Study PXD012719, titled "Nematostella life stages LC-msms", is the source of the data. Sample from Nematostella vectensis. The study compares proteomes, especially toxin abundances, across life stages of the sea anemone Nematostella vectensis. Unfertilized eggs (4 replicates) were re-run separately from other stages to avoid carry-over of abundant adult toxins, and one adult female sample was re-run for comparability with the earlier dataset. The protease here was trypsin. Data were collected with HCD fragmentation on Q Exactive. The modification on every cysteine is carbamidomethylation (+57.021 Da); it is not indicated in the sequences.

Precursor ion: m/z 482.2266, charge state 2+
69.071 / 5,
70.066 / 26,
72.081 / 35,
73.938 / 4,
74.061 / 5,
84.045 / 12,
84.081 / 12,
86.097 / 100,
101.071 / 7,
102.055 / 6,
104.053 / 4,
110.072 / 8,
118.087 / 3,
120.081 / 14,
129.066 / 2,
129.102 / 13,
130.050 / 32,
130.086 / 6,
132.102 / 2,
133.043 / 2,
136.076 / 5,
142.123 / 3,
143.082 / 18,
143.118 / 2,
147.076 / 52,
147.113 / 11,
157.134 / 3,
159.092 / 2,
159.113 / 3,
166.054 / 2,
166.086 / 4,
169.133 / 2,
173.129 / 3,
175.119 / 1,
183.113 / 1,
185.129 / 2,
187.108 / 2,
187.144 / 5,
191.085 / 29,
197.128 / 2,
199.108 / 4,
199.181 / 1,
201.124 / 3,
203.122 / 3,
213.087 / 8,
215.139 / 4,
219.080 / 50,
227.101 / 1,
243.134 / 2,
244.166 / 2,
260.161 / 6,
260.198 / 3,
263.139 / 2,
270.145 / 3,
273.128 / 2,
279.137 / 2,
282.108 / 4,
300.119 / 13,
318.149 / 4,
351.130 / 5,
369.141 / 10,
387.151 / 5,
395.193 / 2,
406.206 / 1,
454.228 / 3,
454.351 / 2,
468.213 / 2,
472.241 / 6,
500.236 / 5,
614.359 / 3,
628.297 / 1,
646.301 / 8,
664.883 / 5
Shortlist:
  SMVPDSSLQ: fairly high
Modifications: none; Monoisotopic mass: 962.4379 Da; Bonds covered: 4 of 8; From protein: Fibrinogen C-terminal domain-containing protein (NEMVEDRAFT_v1g248548, A7T1U4); Protein's organism: Nematostella vectensis; Specificity: one end was not made by the enzyme; Stretches of unproven order: S1-M2, P4-S7
Peaks accounted for:
70.066  imm P
72.081  imm V
84.045  imm Q-NH3
86.097  imm L/I
101.071  imm Q
104.053  imm M
129.066  y(1)-H2O
130.050  y(1)-NH3
147.076  y(1)
169.133  internal VP-CO
173.129  internal SL-CO
183.113  internal SL-H2O
191.085  a(2)
197.128  internal VP
201.124  internal SL
213.087  internal PD
219.080  b(2)
243.134  y(2)-NH3
260.161  y(2)
282.108  internal PDS-H2O
300.119  internal PDS
318.149  b(3)
387.151  internal PDSS
500.236  internal PDSSL
628.297  y(6)-H2O
646.301  y(6)